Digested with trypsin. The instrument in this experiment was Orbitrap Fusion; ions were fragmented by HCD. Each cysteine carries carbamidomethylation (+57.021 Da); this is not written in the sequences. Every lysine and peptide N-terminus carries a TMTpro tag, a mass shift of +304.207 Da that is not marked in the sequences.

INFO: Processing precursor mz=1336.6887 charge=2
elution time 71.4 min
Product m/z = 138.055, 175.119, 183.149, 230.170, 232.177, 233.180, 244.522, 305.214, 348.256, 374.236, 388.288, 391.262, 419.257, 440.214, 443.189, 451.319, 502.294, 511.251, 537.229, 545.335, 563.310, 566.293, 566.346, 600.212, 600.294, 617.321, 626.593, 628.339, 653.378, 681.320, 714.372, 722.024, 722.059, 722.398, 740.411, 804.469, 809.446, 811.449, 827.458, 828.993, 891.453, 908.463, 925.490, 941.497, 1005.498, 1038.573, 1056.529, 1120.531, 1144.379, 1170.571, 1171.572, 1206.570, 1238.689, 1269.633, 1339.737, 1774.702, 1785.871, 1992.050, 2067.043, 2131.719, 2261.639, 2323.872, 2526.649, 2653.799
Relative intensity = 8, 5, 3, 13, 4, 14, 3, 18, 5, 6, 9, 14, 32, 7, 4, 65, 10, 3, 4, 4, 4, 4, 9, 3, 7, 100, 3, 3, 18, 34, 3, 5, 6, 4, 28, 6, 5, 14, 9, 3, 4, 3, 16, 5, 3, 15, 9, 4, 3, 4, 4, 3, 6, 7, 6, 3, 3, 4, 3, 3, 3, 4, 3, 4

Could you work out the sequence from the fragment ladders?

Precursor m/z = 1336.6887, charge = 2+, neutral mass = 2671.363 Da.

Starting from water plus a proton (19.018), the y series reads from the C-terminus:
y1 451.319: +432.301 = K(+304.21)
y2 566.346: +115.027 = D
y3 653.378: +87.032 = S
y4 740.411: +87.033 = S
y5 811.449: +71.038 = A
y6 925.490: +114.041 = N
y7 1038.573: +113.083 = L/I
y9 1238.689: +200.116 = maybe L/I + S, or T + V; order not shown
y10 1339.737: +101.048 = T
y? 1992.050: +652.313 = a gap of unknown composition
Interval from the last y ion to the full peptide (MH+): 680.32 = a gap of unknown composition

b series | from N-terminus | start H+ (1.007):
b1 419.257: +418.250 = N with the terminal +304.21
b2 566.293: +147.036 = M(+15.99)
b3 681.320: +115.027 = D
b5 891.453: +210.133 = maybe L/I + P; order not shown
b6 1005.498: +114.045 = N
b7 1120.531: +115.033 = D

Given the precursor mass, the b ion at 1120.531 and the y ion at 1339.737 break bonds that are 213.11 apart: maybe G + R, or N + V; order not shown

Result: NM[Oxidation]D[210.133]ND[213.11]T[200.116]LNASSDK, incomplete where a mass is shown. Leu and Ile weigh the same, so both are written L.

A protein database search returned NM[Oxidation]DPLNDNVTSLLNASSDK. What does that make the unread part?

PL accounts for the 210.133 gap (calc. 210.137).
NV accounts for the 213.11 gap (calc. 213.111).
SL accounts for the 200.116 gap (calc. 200.116).
Calculated mass 2671.362 Da; observed 2671.363 Da.

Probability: 0.99
Ion assignments: whole tag (305.214); a1 (391.262); b1 (419.257); internal DPLN (440.214); internal NDNV (443.189); y1 (451.319); b2-64 (502.294); b2 (566.293); y2 (566.346); b3-64 (617.321); y3 (653.378); b3 (681.320); b4-64 (714.372); y4-18 (722.398); y4 (740.411); y5 (811.449); b5-64 (827.458); b5 (891.453); y6-17 (908.463); y6 (925.490); b6-64 (941.497); b6 (1005.498); y7 (1038.573); b7-64 (1056.529); b7 (1120.531); b8-64 (1170.571); b8-64 isotope (1171.572); y9 (1238.689); b9-64 (1269.633); y10 (1339.737); y16 (1992.050)